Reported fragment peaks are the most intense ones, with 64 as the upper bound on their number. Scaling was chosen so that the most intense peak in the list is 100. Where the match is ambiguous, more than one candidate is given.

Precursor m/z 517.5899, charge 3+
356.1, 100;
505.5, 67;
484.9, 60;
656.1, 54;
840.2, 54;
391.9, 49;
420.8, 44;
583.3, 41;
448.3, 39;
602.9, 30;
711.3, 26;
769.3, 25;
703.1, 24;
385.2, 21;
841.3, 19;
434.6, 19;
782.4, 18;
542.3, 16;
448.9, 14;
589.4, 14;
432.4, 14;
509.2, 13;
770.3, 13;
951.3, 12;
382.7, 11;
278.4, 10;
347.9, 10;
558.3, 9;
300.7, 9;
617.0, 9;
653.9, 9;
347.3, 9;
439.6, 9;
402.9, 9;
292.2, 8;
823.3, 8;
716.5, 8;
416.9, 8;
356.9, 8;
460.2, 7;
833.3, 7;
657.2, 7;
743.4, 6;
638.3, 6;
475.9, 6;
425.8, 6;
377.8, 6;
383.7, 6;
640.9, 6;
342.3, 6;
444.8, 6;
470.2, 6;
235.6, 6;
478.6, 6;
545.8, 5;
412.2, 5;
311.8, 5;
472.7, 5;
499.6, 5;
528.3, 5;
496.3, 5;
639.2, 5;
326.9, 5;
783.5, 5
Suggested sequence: SREPLQAINS[Phospho]VEK
P(correct): 99%
Explained intensity: 64% | Protein match: Synaptonemal complex protein 2 (Sycp2, Q9CUU3) | Protein positions: 500-512 | Species: Mus musculus | Order not shown by the fragments: S1-P4, S10-E12
Assignments:
mz,ion
235.6,b4++
292.2,b5++
347.3,b6-H2O++
356.1,b6++
382.7,b7-H2O++
385.2,y6++
391.9,b7++
420.8,y7++
448.3,b8++
470.2,b4
505.5,b9++
542.3,y4
558.3,y5-H3PO4
583.3,b5
653.9,b12-H3PO4++
656.1,y5
657.2,y5 M+1
703.1,b12++
711.3,b6
769.3,y6
770.3,y6 M+1
782.4,b7
783.5,b7 M+1
840.2,y7
841.3,y7 M+1

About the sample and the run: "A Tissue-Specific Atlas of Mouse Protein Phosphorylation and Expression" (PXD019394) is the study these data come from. Sampled organism(s): Mus musculus. Experimental condition: run type: fraction series; material: testis; extract: phosphopeptides, SCX-IMAC enrichment; fraction: 10. Protein digestion was performed with trypsin. Mass spectrometer LTQ Orbitrap, fragmentation CID. Expect fragment mass errors of up to 0.5 m/z.